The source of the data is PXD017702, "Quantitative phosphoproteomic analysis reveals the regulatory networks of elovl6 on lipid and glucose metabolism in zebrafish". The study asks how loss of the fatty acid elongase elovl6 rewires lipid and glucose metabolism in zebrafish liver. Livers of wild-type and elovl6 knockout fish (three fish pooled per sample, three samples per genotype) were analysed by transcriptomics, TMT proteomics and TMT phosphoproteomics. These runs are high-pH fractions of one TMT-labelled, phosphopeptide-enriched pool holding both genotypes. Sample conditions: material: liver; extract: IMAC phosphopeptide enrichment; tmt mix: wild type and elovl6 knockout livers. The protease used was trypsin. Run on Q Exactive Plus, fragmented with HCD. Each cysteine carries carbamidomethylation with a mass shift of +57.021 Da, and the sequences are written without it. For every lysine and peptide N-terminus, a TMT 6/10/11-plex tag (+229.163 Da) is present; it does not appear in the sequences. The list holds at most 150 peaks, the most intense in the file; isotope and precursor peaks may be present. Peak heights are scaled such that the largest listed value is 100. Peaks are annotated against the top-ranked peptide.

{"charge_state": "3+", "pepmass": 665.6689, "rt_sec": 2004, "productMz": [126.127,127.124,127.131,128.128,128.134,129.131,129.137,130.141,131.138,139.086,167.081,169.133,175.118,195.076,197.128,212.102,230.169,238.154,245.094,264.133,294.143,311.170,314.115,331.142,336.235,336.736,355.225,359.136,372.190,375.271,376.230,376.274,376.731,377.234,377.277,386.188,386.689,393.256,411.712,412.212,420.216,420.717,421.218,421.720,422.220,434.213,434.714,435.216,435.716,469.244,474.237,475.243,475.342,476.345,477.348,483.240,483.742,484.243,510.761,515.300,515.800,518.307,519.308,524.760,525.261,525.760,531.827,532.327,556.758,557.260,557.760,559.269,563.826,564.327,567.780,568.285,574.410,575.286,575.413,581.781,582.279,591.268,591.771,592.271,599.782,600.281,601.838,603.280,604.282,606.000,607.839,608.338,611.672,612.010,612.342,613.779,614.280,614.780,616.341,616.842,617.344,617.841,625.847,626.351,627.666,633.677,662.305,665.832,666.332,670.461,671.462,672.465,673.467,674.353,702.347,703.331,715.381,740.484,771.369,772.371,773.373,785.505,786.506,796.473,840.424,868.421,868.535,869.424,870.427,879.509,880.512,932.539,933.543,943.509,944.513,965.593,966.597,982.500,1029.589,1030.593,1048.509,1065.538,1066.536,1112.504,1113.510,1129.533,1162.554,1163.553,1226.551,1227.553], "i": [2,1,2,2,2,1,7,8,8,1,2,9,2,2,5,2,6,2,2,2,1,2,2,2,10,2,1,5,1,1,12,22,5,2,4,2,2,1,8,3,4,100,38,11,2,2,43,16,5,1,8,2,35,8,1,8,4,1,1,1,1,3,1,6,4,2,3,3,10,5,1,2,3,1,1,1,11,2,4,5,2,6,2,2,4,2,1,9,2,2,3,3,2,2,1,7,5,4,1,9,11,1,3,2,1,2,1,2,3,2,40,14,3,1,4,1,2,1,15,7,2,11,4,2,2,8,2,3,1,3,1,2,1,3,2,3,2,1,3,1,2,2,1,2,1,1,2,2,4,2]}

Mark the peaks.
126.127 = tag reporter, 127.124 = tag reporter, 127.131 = tag reporter, 128.128 = tag reporter, 128.134 = tag reporter, 129.131 = tag reporter, 129.137 = tag reporter, 130.141 = tag reporter, 131.138 = tag reporter, 230.169 = whole tag, 311.170 = NPV internal, 336.235 = y4^2+, 336.736 = y4^2+ 13C, 359.136 = PM(+15.99)N internal, 376.274 = y1, 377.277 = y1 13C, 393.256 = y5^2+, 474.237 = b2, 475.243 = b2 13C, 475.342 = y2, 476.345 = y2 13C, 477.348 = y2 13C2, 515.300 = y7^2+, 515.800 = y7^2+ 13C, 531.827 = y8-64^2+, 532.327 = y8-64^2+ 13C, 563.826 = y8^2+, 564.327 = y8^2+ 13C, 574.410 = y3, 575.286 = a3, 575.413 = y3 13C, 603.280 = b3, 604.282 = b3 13C, 671.462 = y4, 672.465 = y4 13C, 673.467 = y4 13C2, 674.353 = a4, 702.347 = b4, 771.369 = b5-98, 772.371 = b5-98 13C, 773.373 = b5-98 13C2, 785.505 = y5, 786.506 = y5 13C, 868.421 = b6-98, 868.535 = y6-64, 869.424 = b6-98 13C, 870.427 = b6-98 13C2, 932.539 = y6, 933.543 = y6 13C, 965.593 = y7-64, 966.597 = y7-64 13C, 1029.589 = y7, 1030.593 = y7 13C, 1112.504 = b8-98, 1113.510 = b8-98 13C, 1226.551 = b9-98, 1227.553 = b9-98 13C

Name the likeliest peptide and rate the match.
EDEVS(+79.97)PPM(+15.99)NPVVK
Posterior probability: 99%
Not ruled out: n/a